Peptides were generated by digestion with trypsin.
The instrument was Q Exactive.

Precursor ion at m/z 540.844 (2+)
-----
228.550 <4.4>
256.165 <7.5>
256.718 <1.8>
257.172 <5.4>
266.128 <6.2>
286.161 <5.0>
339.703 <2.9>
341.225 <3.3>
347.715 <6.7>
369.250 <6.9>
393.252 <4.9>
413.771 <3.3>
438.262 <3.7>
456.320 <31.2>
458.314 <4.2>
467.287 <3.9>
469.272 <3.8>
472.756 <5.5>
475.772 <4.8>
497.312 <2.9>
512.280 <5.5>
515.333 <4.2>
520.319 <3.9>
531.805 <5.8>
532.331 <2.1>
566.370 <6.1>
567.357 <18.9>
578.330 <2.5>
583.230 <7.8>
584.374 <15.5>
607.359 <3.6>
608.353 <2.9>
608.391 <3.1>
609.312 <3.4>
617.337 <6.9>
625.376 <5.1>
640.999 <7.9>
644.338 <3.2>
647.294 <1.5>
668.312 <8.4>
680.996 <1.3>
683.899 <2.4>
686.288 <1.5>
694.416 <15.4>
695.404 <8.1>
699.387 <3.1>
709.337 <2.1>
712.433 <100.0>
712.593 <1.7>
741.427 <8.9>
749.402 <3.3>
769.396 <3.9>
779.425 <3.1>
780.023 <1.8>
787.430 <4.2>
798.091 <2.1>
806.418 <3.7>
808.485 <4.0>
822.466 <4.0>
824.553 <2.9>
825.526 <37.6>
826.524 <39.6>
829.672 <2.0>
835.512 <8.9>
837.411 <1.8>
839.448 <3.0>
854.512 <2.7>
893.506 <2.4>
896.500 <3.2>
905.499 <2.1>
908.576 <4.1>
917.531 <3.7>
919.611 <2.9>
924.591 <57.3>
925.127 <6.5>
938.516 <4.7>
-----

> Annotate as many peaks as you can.
ion	m/z
b3	256.165
b4	369.250
y4	456.320
b5	497.312
precursor-NH3(2+)	532.331
y5-NH3	567.357
y5	584.374
b6-H2O	607.359
b6	625.376
y6-NH3	695.404
y6	712.433
y7-NH3	808.485
y7	825.526
y7 13C	826.524
b9-NH3	917.531
y8	924.591

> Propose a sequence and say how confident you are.
GVVLQQPVLK
Certainty: 99%
Other candidates: none

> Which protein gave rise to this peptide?
Cytochrome b6-f complex subunit petO, chloroplastic (PETO, Q9LLC6), residues 52 to 61.

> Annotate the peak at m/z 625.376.
That peak, m/z 625.376, is b6: the first 6 residues (GVVLQQ), charge 1+.

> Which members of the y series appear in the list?
y4, y5, y6, y7 and y8.

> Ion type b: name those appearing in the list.
b3, b4, b5 and b6.